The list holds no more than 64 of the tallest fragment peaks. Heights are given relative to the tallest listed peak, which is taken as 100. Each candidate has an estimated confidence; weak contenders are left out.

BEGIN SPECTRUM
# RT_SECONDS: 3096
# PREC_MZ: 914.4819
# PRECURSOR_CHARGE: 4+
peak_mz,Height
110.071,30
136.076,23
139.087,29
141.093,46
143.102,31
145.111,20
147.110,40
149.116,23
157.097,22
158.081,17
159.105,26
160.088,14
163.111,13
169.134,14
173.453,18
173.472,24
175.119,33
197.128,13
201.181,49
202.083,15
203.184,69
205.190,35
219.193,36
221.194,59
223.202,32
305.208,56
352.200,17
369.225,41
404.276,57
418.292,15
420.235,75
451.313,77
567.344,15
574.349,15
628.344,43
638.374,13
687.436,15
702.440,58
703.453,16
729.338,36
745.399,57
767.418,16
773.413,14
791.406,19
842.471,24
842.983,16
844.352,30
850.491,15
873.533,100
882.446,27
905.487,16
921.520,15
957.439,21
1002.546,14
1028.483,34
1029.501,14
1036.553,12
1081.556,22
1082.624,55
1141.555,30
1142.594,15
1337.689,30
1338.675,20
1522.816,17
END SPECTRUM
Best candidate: (itraq8)-VYAEN(deam)AAGIGK(itraq8)PSHPSEPVLAIDAC(cam)EPPR (highly likely, 95%)
Monoisotopic mass: 3653.8973 Da | Precursor mass error: +0.3 ppm | Share of listed intensity explained: 27% | Bonds covered: 15 of 28 | Precursor neutral mass: 3653.898 Da
Ions assigned:
  110.071 imm(H)
  136.076 imm(Y)
  175.119 y(1)
  352.200 y(3)-NH3
  369.225 y(3)
  404.276 b(1)
  567.344 b(2)
  638.374 b(3)
  729.338 y(6)
  767.418 b(4)
  773.413 b(17)(3+)
  842.471 b(11)(2+)
  844.352 y(7)
  882.446 b(5)
  957.439 y(8)
  1028.483 y(9)
  1081.556 b(8)
  1141.555 y(10)
  1337.689 y(12)

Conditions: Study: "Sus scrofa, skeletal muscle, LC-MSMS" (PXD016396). Origin (species): Sus scrofa domesticus. Enzyme used for proteolysis: trypsin. Note that the data were acquired on Orbitrap Fusion with HCD fragmentation.